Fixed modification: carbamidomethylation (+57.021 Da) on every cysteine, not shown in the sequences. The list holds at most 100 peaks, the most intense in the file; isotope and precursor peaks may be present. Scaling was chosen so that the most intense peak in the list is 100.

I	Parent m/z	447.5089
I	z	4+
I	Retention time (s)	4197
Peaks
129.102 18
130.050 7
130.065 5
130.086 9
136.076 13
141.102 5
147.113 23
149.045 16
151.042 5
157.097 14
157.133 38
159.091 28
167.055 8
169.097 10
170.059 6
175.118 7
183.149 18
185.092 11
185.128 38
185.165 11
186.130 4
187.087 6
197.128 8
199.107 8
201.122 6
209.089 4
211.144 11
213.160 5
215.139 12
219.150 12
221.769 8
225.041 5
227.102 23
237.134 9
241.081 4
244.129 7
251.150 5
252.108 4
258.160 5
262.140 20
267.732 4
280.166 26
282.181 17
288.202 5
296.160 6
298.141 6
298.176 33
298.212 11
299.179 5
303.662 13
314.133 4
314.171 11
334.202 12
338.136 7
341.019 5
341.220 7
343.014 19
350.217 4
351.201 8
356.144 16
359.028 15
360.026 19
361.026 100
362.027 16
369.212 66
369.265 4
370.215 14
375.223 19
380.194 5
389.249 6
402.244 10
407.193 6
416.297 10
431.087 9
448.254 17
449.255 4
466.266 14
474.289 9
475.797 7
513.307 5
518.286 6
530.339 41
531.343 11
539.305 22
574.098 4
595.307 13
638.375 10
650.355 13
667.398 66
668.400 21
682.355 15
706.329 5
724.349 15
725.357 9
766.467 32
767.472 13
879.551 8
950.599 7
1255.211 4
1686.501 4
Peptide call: SPIAPEELALVHNLRK [very high]
Chemical formula: C80H135N23O23; Theoretical neutral mass: 1786.0101 Da; Share of listed intensity explained: 45%; Bond coverage: 13 of 15; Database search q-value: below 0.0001; Protein: Small ribosomal subunit protein mS29 (DAP3, P51398); Location: 280-295; Organism: Homo sapiens; Measured neutral mass: 1786.006 Da; Order not fixed by the main ion series: S1-P2, L14-R15
Matched peaks:
y1-18: 129.102
y1-17: 130.086
y1: 147.113
a2: 157.097
b2: 185.092
b3-18: 280.166
internal-PIA: 282.181
internal-ELA-18: 296.160
internal-APE: 298.141
b3: 298.176
internal-LAL: 298.212
b3 iso1: 299.179
internal-ELA: 314.171
y5^2+: 334.202
internal-PEE-18: 338.136
a4: 341.220
internal-LVH: 350.217
b4-18: 351.201
internal-PEE: 356.144
b4: 369.212
b4 iso1: 370.215
y6-17^2+: 375.223
y3: 416.297
b5: 466.266
y8^2+: 475.797
y4: 530.339
y4 iso1: 531.343
b6: 595.307
y5: 667.398
y5 iso1: 668.400
b7: 724.349
b7 iso1: 725.357
y6: 766.467
y6 iso1: 767.472
y7: 879.551

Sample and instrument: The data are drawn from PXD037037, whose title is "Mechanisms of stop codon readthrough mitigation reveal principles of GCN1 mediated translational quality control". The study's record names Caenorhabditis elegans and Homo sapiens. Enzymatic digestion was performed using trypsin. The spectra come from Q Exactive HF, and fragmentation was by HCD.